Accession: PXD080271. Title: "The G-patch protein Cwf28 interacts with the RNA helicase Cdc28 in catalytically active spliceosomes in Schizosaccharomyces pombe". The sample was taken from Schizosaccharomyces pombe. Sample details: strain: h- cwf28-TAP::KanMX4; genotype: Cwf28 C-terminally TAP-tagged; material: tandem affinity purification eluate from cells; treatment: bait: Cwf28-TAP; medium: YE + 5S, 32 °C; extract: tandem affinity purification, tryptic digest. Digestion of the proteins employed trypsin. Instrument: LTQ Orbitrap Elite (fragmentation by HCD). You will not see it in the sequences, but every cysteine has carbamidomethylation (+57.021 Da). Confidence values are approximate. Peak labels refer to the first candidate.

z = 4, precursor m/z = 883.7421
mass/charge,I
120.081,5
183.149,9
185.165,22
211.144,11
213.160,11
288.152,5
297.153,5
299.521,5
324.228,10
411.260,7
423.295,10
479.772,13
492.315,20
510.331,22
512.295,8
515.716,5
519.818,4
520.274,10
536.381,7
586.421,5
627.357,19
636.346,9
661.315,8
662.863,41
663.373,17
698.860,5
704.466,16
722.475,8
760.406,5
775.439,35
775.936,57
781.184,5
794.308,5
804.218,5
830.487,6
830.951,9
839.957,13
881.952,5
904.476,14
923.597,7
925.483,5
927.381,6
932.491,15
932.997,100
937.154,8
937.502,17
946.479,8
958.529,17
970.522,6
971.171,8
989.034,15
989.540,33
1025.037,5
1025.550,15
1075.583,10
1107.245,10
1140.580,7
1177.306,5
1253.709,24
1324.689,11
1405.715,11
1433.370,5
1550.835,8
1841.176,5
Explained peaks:
y4	520.274
y8	958.529
y8 2+	479.772
y11	1253.709
y11 2+	627.357
y14	1550.835
y14 2+	775.936
y15 2+	839.957
y16 2+	904.476
y17 2+	932.997
y18 2+	989.540
y19 2+	1025.037
y20 2+	1075.583
y21 3+	760.406
y26 2+	1405.715
y26 3+	937.502
y27 3+	970.522
y31 3+	1107.245
b2	213.160
b4	423.295
b5	536.381
b7	722.475
y15-H2O 2+	830.951
b7-H2O	704.466
a2	185.165
int. IP-CO	183.149
int. IP	211.144
int. VST	288.152
int. IPI	324.228
int. PILS	411.260
int. PVSTFE	661.315
Imm-F	120.081
Match: VIPILSVPVSTFETALGEQPQ[Deamidated]APVVPNVKPFEK
Conf.: possible, 50%
Other contenders: VIPILSVPVSTFETALGEQ[Deamidated]PQAPVVPNVKPFEK (unlikely, 35%); anything else (unlikely, 15%)
The peaks do not settle the modification site.
Neutral mass: 3530.939 Da